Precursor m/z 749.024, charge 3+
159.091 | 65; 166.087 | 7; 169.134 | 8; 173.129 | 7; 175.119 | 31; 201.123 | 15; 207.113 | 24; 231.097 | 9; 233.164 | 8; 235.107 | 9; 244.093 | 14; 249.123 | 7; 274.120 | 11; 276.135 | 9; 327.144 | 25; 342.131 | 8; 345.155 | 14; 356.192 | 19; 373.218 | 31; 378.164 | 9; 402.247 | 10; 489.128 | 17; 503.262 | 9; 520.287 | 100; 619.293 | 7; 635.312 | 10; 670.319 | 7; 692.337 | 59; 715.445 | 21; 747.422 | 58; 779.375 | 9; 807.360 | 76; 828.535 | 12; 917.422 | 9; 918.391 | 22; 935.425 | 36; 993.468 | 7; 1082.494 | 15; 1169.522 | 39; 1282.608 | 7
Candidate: ASWLQTEFLSFQDGDFPTR [almost certain, 99%]
Modifications: none; Theoretical neutral mass: 2244.0487 Da; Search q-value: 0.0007; Measured neutral mass: 2244.050 Da; Cleavage: one end was not made by the enzyme
Peaks accounted for:
520.287 → y4
807.360 → y7
159.091 → W immonium
692.337 → y6
1169.522 → y10
935.425 → y8
373.218 → y3
175.119 → y1
327.144 → b3-H2O
207.113 → internal SF-CO
918.391 → y8-NH3
356.192 → y3-NH3
201.123 → internal LS
1082.494 → y9
345.155 → b3
244.093 → internal QD
274.120 → internal SW
635.312 → y5
235.107 → internal SF
231.097 → internal TE
503.262 → y4-NH3
378.164 → internal TEF
276.135 → internal FQ
917.422 → y8-H2O
173.129 → internal LS-CO
1282.608 → y11
670.319 → b6-NH3

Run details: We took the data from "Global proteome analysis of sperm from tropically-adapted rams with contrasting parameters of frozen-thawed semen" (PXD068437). The material is from Ovis aries. Sample details: strain: hair sheep. The enzyme used for digestion was trypsin. The instrument was Q Exactive Plus.